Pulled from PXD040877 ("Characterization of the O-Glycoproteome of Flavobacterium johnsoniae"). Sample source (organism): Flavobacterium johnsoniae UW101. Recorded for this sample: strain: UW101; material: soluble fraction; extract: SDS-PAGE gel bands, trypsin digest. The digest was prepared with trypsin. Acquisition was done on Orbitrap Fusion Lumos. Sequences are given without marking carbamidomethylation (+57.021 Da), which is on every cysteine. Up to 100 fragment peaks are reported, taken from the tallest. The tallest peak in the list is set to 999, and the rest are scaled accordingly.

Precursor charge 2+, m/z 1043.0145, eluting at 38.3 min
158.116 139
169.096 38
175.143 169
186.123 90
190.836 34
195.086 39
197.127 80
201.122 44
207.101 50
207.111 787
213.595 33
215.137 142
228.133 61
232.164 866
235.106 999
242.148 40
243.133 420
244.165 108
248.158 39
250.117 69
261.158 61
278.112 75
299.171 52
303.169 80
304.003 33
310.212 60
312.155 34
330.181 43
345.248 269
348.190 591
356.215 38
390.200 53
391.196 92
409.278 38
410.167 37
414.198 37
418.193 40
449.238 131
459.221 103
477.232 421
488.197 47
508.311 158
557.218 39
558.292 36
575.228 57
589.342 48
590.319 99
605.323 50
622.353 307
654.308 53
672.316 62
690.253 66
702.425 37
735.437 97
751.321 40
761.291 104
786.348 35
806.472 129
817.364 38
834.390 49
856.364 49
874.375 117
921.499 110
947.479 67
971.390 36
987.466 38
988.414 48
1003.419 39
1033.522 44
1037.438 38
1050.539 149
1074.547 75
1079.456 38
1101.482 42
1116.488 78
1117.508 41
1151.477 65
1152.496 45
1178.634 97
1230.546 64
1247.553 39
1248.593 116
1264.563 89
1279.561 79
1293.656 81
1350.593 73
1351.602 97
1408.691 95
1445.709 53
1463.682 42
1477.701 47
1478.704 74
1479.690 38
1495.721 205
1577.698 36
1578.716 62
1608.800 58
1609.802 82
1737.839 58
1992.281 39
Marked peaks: -
Assignment: not identified